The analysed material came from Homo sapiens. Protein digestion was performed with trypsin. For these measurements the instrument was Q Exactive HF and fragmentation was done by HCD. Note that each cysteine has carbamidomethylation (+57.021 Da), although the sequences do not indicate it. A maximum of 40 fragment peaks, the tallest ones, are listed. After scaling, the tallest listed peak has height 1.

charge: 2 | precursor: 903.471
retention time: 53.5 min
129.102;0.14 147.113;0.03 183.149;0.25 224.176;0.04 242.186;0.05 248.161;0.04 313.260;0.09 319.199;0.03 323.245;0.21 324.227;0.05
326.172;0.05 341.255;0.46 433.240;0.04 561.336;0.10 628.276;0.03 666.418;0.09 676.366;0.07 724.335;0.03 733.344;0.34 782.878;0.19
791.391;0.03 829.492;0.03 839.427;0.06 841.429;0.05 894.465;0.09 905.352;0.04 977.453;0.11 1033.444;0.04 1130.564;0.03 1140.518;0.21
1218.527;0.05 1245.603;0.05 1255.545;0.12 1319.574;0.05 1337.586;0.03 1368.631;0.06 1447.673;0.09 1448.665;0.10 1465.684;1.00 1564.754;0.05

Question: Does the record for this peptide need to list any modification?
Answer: The answer is no.

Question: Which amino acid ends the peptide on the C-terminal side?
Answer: K, lysine.

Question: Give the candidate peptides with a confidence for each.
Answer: {"KLVPLDYGEDDKNATK": 0.99}

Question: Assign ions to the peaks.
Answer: 1465.684 (y13); 341.255 (b3); 733.344 (y13^2); 1140.518 (y10); 323.245 (b3-H2O); 782.878 (y14^2); 129.102 (y1-H2O); 1255.545 (y11); 977.453 (y9); 561.336 (y5); 1448.665 (y13-NH3); 1447.673 (y13-H2O); 666.418 (b6); 313.260 (a3); 894.465 (precursor-H2O^2); 676.366 (y6); 839.427 (y15^2); 1368.631 (y12); 1564.754 (y14); 242.186 (b2); 326.172 (internal-PLD); 324.227 (b3-NH3); 1245.603 (b11); 433.240 (y4); 248.161 (y2); 224.176 (b2-H2O); 791.391 (y7); 319.199 (y3); 724.335 (y13-H2O^2); 147.113 (y1); 628.276 (y11^2); 1130.564 (b10)

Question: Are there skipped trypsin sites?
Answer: 2; cleavage was missed after K1 and K12.

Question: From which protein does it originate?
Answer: RNA-binding protein 25 (RBM25, P49756), residues 711 to 726.